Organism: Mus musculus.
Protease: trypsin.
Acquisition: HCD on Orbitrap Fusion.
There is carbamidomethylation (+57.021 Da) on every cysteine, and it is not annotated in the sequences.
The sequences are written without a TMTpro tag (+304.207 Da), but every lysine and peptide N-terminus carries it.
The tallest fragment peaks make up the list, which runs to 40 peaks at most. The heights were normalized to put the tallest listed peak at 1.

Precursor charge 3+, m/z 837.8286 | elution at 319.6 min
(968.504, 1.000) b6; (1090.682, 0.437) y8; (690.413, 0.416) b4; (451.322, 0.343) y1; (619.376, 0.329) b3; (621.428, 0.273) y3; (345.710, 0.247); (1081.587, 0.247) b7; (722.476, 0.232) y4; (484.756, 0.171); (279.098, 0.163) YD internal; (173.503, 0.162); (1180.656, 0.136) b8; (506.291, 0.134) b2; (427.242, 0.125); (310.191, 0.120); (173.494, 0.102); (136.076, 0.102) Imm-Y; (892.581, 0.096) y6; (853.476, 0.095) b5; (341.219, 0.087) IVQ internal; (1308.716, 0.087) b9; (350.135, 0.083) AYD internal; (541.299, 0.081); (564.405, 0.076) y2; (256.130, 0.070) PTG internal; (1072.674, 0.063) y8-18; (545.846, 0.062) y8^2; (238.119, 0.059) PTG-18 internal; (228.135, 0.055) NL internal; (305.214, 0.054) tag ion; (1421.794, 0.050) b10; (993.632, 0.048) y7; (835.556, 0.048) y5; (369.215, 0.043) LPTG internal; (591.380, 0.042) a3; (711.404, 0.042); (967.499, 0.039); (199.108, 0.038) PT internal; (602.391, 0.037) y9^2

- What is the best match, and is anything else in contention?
  SNLAYDIVQLPTGLTGIK (confidence 99%)

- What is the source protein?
  Heat shock 70 kDa protein 4 (Hspa4, Q61316), residues 85 to 102.

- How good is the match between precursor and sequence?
  With a calculated m/z of 837.8274, the error comes to +1.4 ppm.

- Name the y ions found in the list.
  y1, y2, y3, y4, y5, y6, y7, y8 and y9.